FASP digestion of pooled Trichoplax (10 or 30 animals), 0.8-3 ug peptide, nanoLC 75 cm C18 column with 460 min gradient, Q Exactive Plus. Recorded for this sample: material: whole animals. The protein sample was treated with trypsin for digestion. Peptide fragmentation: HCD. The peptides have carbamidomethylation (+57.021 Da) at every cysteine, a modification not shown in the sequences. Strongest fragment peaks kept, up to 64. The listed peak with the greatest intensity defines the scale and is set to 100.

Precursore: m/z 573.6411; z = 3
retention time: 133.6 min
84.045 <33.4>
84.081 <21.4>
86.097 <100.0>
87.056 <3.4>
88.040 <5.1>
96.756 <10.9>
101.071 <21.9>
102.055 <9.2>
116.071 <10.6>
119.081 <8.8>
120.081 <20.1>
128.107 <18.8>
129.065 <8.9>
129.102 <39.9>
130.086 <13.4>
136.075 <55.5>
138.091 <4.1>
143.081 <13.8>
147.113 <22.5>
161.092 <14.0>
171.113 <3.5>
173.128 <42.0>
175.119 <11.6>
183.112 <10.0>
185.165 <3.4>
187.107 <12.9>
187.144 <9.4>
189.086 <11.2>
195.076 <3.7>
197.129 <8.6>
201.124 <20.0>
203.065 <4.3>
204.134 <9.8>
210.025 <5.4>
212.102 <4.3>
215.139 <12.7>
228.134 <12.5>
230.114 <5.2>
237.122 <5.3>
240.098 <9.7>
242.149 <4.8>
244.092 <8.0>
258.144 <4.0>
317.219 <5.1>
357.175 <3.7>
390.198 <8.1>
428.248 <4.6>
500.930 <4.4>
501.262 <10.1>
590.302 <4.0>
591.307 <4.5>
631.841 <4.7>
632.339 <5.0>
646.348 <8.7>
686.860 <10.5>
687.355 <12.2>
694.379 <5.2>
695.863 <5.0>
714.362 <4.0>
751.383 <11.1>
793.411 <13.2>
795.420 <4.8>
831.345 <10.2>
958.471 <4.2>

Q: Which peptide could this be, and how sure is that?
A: VTQQLNEIFKQNEK (prob. 0.99)

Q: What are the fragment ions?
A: 84.045 imm(E-H2O); 84.081 imm(K-NH3); 86.097 imm(L/I); 87.056 imm(N); 101.071 imm(Q); 102.055 imm(E); 120.081 imm(F); 129.102 y1-H2O; 130.086 y1-NH3; 147.113 y1; 173.128 a2; 183.112 b2-H2O; 201.124 b2; 258.144 y2-H2O; 357.175 internal LNE; 390.198 y3; 631.841 y10^2; 632.339 y10^2 isotope; 646.348 y5; 686.860 y11-H2O^2; 687.355 y11-NH3^2; 695.863 y11^2; 751.383 y12-NH3^2; 793.411 y6

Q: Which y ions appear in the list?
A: y1, y3, y5, y6, y10 and y11.

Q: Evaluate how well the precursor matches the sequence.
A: The theoretical value, m/z 573.6406, yields a relative error of +0.9 ppm.

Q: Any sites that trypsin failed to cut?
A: 1, located after K10.